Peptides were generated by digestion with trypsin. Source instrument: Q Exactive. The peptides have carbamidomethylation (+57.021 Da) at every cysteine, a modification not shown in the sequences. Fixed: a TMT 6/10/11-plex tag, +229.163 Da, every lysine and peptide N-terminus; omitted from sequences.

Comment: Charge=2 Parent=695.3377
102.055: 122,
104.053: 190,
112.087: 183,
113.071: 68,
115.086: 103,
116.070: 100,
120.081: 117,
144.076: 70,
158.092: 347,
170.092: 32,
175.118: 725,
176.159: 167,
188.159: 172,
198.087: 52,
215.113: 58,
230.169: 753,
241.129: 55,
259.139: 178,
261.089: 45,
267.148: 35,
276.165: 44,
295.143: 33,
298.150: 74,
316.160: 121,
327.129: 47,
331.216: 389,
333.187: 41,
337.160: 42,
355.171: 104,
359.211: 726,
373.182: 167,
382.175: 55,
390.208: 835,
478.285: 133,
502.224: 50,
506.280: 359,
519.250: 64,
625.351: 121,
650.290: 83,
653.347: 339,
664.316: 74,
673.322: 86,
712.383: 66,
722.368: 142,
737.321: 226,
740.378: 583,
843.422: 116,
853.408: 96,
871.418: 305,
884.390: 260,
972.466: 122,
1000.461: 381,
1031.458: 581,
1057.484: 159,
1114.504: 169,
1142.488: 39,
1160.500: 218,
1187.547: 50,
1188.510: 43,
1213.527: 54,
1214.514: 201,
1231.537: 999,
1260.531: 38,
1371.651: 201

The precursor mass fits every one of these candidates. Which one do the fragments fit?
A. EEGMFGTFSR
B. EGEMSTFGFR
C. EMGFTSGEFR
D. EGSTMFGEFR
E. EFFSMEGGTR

E: EFFSMEGGTR.

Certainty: confident
Peaks accounted for: [(390.208, "y(4)"), (230.169, "tag ion"), (359.211, "b(1)"), (175.118, "y(1)"), (740.378, "b(4)"), (1031.458, "y(9)"), (331.216, "a(1)"), (1000.461, "b(6)"), (506.280, "b(2)"), (158.092, "y(1)-NH3"), (653.347, "b(3)"), (871.418, "b(5)"), (884.390, "y(8)"), (737.321, "y(7)"), (104.053, "imm M"), (112.087, "imm R-NH3"), (259.139, "y(2)-NH3"), (1114.504, "b(8)"), (373.182, "y(4)-NH3"), (1057.484, "b(7)"), (722.368, "b(4)-H2O"), (478.285, "a(2)"), (102.055, "imm E"), (972.466, "a(6)"), (316.160, "y(3)-NH3"), (625.351, "a(3)"), (120.081, "imm F"), (843.422, "a(5)"), (853.408, "b(5)-H2O"), (650.290, "y(6)"), (712.383, "a(4)"), (519.250, "y(5)"), (382.175, "internal-FFS"), (502.224, "y(5)-NH3"), (261.089, "internal-ME"), (276.165, "y(2)"), (333.187, "y(3)"), (267.148, "internal-FF-CO"), (295.143, "internal-FF")]